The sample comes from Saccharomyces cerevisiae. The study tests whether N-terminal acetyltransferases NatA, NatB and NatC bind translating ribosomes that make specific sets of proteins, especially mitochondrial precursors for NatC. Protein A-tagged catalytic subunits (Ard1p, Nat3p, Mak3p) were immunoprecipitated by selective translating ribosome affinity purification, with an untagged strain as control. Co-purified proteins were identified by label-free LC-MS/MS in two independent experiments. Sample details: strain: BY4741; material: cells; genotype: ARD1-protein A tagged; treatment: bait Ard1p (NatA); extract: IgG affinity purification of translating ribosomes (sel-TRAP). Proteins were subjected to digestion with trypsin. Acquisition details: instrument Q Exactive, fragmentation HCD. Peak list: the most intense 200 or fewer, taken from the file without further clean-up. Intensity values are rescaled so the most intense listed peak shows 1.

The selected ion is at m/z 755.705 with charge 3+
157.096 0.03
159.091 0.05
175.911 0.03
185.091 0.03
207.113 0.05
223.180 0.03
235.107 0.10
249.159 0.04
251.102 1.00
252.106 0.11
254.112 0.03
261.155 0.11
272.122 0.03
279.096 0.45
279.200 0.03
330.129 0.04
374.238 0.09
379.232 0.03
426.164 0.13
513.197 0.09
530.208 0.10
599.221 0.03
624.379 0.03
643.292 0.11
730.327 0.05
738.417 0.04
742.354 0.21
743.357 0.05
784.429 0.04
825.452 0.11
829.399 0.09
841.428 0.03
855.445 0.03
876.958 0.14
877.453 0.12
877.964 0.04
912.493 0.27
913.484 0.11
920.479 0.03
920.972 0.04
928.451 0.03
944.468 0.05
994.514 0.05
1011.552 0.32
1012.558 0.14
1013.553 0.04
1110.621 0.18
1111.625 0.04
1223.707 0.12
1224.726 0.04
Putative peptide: DYFSPSSEELVVSSNHLLNK [0.99]
Molecular formula: C100H153N25O35
Explained intensity: 80%
Cleavages seen: 12 of 19
Protein: Dolichyl-diphosphooligosaccharide--protein glycosyltransferase subunit WBP1 (WBP1, P33767)
Protein's organism: Saccharomyces cerevisiae
Residues the ladder does not order: D1-Y2, P5-E9, H16-L17, N19-K20
Marked peaks: a2 (251.102), b2 (279.096), y9 (1011.552), y8 (912.493), y10 (1110.621), y9 iso1 (1012.558), y16 2+ (876.958), b3 (426.164), y16 2+ iso1 (877.453), y11 (1223.707), int. PSSEEL (643.292), y7 (825.452), y2 (261.155), int. NH (252.106), int. PSSEE (530.208), int. FS (235.107), b4 (513.197), y3 (374.238), y9-NH3 (994.514), int. FS-CO (207.113), y9 iso2 (1013.553), y17 2+ iso1 (920.972), y10 iso1 (1111.625), y6 (738.417), y5 (624.379), y17 2+ (920.479), int. SPS-H2O (254.112), int. SP (185.091), int. SP-CO (157.096), int. SPS (272.122)